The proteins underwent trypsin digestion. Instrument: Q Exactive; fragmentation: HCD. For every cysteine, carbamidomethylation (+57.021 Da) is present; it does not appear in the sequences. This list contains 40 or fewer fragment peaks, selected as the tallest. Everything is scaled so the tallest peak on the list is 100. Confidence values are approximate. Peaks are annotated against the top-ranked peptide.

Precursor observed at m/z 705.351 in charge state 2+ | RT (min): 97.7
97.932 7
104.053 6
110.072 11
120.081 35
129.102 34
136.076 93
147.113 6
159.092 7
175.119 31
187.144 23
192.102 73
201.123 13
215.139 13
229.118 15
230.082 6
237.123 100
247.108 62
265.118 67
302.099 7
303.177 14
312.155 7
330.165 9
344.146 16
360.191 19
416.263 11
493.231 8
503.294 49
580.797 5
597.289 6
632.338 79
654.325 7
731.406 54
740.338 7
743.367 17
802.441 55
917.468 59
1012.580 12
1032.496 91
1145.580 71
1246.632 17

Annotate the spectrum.
* 175.119 = y1
* 303.177 = y2
* 416.263 = y3
* 503.294 = y4
* 632.338 = y5
* 731.406 = y6
* 802.441 = y7
* 917.468 = y8
* 1032.496 = y9
* 1145.580 = y10
* 1246.632 = y11
* 265.118 = b2
* 493.231 = b4
* 247.108 = b2-H2O
* 360.191 = b3-H2O
* 237.123 = a2
* 187.144 = int. TL-CO
* 201.123 = int. SL
* 215.139 = int. TL
* 229.118 = int. LD
* 302.099 = int. DDA
* 312.155 = int. TLD-H2O
* 330.165 = int. TLD
* 344.146 = int. LDD
* 136.076 = Imm-Y

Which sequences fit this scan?
YTLDDAVESLQR, almost certain

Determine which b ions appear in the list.
b2 and b4.

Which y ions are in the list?
y1, y2, y3, y4, y5, y6, y7, y8, y9, y10 and y11.